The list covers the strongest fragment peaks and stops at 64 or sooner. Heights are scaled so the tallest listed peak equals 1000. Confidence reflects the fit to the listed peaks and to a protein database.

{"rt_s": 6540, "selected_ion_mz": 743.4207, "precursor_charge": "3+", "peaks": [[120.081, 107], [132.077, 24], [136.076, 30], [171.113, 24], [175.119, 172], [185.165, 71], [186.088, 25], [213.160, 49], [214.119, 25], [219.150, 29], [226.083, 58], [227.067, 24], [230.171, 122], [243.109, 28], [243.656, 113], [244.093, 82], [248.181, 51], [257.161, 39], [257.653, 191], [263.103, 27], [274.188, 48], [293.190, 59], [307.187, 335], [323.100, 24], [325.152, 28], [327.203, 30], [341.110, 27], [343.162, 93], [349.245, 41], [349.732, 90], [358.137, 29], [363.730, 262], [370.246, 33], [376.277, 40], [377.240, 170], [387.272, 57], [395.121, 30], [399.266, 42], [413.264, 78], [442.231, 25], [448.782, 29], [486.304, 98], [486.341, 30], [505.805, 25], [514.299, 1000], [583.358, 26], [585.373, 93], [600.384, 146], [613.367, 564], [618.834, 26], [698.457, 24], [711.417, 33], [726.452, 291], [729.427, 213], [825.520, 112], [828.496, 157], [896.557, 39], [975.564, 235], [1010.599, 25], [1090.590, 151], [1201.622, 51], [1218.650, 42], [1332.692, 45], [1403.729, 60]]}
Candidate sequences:
- (tmt)-FHVLVANQDFVENVLVR (prob. 0.99)
Modified residues: a TMT 6/10/11-plex tag on the N-terminus
Calculated mass: 2227.2316 Da
Precursor mass error: +3.9 ppm
Bonds covered: 16 of 16
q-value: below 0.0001
Protein's organism: Mus musculus
Precursor neutral mass: 2227.240 Da
Order not shown by the fragments: none
Annotation:
imm F: 120.081
internal VA: 171.113
y1: 175.119
internal VL-CO: 185.165
internal AN: 186.088
internal VL: 213.160
internal NV: 214.119
intact tag: 230.171
internal NQ: 243.109
internal QD: 244.093
y2-NH3: 257.161
b2++: 257.653
internal DF: 263.103
y2: 274.188
b3++: 307.187
internal VEN-H2O: 325.152
internal NVL: 327.203
internal VEN: 343.162
a1: 349.245
internal NQD: 358.137
b4++: 363.730
y3-NH3: 370.246
b1: 377.240
y3: 387.272
b5++: 413.264
internal VENV: 442.231
b6++: 448.782
a2: 486.304
y4: 486.341
b7++: 505.805
b2: 514.299
y5-NH3: 583.358
a3: 585.373
y5: 600.384
b3: 613.367
b9-NH3++: 618.834
a4: 698.457
y6-H2O: 711.417
b4: 726.452
y6: 729.427
b5: 825.520
y7: 828.496
b6: 896.557
y8: 975.564
b7: 1010.599
y9: 1090.590
y10-NH3: 1201.622
y10: 1218.650
y11: 1332.692
y12: 1403.729

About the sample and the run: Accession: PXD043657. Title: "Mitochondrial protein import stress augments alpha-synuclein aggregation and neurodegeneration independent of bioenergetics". The material is from Mus musculus. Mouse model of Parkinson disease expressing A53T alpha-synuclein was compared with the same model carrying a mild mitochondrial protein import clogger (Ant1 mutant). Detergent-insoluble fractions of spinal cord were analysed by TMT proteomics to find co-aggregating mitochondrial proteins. Sample conditions: material: spinal cord, Triton X-100 insoluble fraction; extract: 0.5% Triton X-100 insoluble fraction. The digestion used trypsin. Spectra from Orbitrap Fusion Lumos.